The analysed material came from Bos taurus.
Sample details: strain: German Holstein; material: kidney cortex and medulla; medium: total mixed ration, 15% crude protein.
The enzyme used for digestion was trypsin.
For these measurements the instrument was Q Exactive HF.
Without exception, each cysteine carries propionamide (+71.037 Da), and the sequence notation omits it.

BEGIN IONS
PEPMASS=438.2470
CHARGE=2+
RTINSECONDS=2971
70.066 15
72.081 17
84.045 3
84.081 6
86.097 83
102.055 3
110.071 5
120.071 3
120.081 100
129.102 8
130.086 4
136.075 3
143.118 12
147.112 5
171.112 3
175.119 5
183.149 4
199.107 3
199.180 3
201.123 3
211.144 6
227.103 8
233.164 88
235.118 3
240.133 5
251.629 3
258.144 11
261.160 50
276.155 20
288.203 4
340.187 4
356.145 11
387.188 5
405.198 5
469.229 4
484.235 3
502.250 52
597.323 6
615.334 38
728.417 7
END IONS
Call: FLLPEEK
Chance of being right: 0.99
PTMs: none | Chemical formula: C42H66N8O12 | Calculated monoisotopic mass: 874.4800 Da | Mass error: -0.7 ppm | Explained intensity: 89% | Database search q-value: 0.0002 | Species: Bos taurus | Neutral mass: 874.479 Da
Ion assignments: 120.08 Imm-F | 233.16 a2 | 86.10 Imm-L/I | 502.25 y4 | 261.16 b2 | 615.33 y5 | 276.16 y2 | 70.07 Imm-P | 258.14 y2-H2O | 356.15 int PEE | 129.10 y1-H2O | 227.10 int PE | 728.42 y6 | 84.08 Imm-K-NH3 | 597.32 y5-H2O | 211.14 int LP | 147.11 y1 | 405.20 y3 | 387.19 y3-H2O | 469.23 int LPEE | 340.19 int LPE | 183.15 int LP-CO | 130.09 y1-NH3 | 102.06 Imm-E | 199.11 int PE-CO | 84.05 Imm-E-H2O | 251.63 y4++ | 484.24 y4-H2O